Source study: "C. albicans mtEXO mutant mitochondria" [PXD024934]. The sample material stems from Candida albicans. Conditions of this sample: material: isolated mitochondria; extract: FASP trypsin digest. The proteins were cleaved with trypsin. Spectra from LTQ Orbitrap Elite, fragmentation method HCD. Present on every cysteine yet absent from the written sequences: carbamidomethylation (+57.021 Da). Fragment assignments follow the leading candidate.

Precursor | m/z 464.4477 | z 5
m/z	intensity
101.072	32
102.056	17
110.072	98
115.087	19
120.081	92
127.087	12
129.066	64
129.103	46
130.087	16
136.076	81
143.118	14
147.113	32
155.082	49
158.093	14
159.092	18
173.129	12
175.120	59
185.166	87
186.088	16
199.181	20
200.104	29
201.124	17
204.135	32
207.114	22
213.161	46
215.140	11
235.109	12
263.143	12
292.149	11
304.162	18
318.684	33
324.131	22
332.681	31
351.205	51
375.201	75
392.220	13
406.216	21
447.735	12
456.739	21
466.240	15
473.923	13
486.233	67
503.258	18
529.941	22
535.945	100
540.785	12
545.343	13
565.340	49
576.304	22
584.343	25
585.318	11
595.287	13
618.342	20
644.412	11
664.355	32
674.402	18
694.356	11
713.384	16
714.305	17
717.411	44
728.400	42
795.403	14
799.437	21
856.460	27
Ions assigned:
mz,ion
175.120,y1 +R
304.162,y2 +E
375.201,y3 +A
503.258,y4 +Q
664.355,b5
332.681,b5++
406.216,b6++ +F
456.739,b7++ +T
473.923,b12+++
535.945,b14+++ +AD
158.093,y1-NH3
486.233,y4-NH3
292.149,y5-NH3++
127.087,b2-NH3++
447.735,b7-H2O++
540.785,b9-H2O++
576.304,b10-H2O++
324.131,HAD internal
101.072,imm(Q)
102.056,imm(E)
110.072,imm(H)
120.081,imm(F)
Proposed peptide: LREQHFTVSAIHADLPQAER, probability 99%
Modifications: none | Chemical formula: C101H160N32O31 | Share of listed intensity explained: 41% | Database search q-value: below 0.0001 | From protein: ATP-dependent RNA helicase eIF4A (TIF1, P87206) | Protein positions: 282-301 | Protein's organism: Candida albicans | Neutral mass: 2317.202 Da | Order not fixed by the main ion series: L1-H5, V8-H12, A13-D14, L15-P16
Probable second peptide in the scan: AGAYTIFGK [z=2] - b2 129.066, y1 147.113, b3 200.104, y2 204.135, y3 351.205, y5 565.340, y6 728.400, y7 799.437, y8 856.460